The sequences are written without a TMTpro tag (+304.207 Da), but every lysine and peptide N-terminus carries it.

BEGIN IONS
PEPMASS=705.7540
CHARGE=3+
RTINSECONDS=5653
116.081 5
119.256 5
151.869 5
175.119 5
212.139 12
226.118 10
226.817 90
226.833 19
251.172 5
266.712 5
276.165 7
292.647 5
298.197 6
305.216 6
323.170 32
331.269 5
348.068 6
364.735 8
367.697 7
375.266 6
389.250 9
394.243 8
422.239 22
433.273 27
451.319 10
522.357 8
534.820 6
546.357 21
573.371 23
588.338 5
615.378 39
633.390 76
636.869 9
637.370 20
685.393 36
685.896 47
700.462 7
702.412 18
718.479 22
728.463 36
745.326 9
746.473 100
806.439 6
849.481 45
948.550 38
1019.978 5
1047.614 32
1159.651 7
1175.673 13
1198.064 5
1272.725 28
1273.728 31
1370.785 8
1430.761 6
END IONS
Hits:
  QLSLPPQVVFEAILTR 99%
Modifications: only the fixed ones
Theoretical neutral mass: 2114.2424 Da
Error: -1.1 ppm
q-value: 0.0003
Observed mass: 2114.240 Da
Stretches of unproven order: A12-I13
Explained peaks: 175.119 y1 | 226.118 internal PQ | 276.165 y2 | 305.216 tag ion | 323.170 internal PPQ | 389.250 y3 | 422.239 internal PPQV | 433.273 b1 | 546.357 b2 | 573.371 y5 | 588.338 y10^2+ | 615.378 b3-H2O | 633.390 b3 | 636.869 y11^2+ | 685.393 y12^2+ | 685.896 y12^2+ 13C | 702.412 y6 | 718.479 a4 | 728.463 b4-H2O | 746.473 b4 | 849.481 y7 | 948.550 y8 | 1047.614 y9 | 1175.673 y10 | 1272.725 y11 | 1273.728 y11 13C

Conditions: Proteolytic enzyme: trypsin. Instrument = Orbitrap Fusion Lumos.